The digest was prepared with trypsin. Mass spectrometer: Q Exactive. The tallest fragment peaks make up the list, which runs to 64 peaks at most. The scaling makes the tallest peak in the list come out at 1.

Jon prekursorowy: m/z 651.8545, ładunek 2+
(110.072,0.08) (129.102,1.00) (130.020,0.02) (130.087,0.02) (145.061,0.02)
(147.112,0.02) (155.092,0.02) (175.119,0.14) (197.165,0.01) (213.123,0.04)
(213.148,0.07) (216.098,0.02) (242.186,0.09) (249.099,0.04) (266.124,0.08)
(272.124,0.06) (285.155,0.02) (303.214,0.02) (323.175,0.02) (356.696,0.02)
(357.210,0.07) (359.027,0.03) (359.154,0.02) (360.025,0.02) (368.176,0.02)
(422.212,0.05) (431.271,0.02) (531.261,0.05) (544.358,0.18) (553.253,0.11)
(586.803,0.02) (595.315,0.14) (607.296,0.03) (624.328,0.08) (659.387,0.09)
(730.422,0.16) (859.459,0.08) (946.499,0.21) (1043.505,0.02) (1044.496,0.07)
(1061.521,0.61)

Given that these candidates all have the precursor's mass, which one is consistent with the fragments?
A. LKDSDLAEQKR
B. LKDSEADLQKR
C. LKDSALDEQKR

It's B: LKDSEADLQKR. How many b and y ions does each candidate match? 10 for A, 13 for B and 10 for C.

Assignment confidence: very high
Interpreted peaks: 175.119 y1+, 242.186 b2+, 303.214 y2+, 357.210 b3+, 431.271 y3+, 531.261 y9++, 544.358 y4+, 586.803 y10-NH3++, 595.315 y10++, 659.387 y5+, 730.422 y6+, 859.459 y7+, 946.499 y8+, 1043.505 y9-H2O+, 1044.496 y9-NH3+, 1061.521 y9+